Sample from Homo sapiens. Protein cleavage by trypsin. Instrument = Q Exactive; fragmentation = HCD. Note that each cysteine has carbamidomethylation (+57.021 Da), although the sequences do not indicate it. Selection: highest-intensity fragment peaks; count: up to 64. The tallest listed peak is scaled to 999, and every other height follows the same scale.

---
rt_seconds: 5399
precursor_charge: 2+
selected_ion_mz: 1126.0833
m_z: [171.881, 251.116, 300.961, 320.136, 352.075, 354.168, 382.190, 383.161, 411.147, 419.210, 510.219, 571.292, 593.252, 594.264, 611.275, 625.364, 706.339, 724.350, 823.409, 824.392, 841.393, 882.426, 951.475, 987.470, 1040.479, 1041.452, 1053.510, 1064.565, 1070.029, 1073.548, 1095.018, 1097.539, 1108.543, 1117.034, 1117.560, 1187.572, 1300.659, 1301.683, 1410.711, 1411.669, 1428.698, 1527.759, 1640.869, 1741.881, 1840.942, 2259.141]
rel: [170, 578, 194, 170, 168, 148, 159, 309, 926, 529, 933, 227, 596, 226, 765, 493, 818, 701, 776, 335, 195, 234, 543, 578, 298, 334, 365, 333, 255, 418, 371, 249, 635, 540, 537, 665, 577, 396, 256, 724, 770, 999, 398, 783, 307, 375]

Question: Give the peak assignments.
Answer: b2 (251.116) | b3 (411.147) | b4 (510.219) | b5-H2O (593.252) | y5 (625.364) | b6-H2O (706.339) | b6 (724.350) | b7 (823.409) | b15(2+) (882.426) | b8 (951.475) | y8 (987.470) | b9 (1064.565) | precursor-NH3(2+) (1117.560) | y10 (1187.572) | y11 (1300.659) | y12-H2O (1410.711) | y12-NH3 (1411.669) | y12 (1428.698) | y13 (1527.759) | y14 (1640.869) | y15 (1741.881)

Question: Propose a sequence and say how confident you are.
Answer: (+42.01)-AHCVTLVQLSISCDHLIDK
Reliability: 0.99
Close rivals: nothing close